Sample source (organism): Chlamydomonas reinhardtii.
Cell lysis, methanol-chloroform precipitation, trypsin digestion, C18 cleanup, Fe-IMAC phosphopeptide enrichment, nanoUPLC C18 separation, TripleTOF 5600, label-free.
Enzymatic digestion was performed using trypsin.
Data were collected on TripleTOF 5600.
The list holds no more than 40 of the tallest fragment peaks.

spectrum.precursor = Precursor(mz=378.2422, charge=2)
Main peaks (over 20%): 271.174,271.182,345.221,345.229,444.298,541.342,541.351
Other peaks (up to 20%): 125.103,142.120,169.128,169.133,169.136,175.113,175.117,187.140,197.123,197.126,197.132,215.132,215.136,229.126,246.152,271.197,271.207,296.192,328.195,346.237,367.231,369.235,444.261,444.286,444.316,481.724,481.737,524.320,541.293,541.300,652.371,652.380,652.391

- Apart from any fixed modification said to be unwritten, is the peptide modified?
  No modifications to list.

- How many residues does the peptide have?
  7 residues.

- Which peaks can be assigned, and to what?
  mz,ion
175.12,y1 +R
246.15,y2 +A
345.22,y3 +V
444.30,y4 +V
541.34,y5 +P
271.17,y5^2
215.14,b2 +LT
229.13,y2-NH3
328.20,y3-NH3
524.32,y5-NH3
197.13,b2-H2O
187.14,a2
369.24,prec-H2O^2
296.19,int(PVV)
367.23,int(PVVA)

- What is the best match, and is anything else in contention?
  LTPVVAR
Certainty: 98%

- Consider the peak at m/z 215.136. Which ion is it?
  The signal at m/z 215.136 is annotated b2: the first 2 residues (LT), charge 1+.

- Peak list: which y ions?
  y1, y2, y3, y4 and y5.

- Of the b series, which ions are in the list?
  b2.

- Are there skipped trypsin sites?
  Count: 0.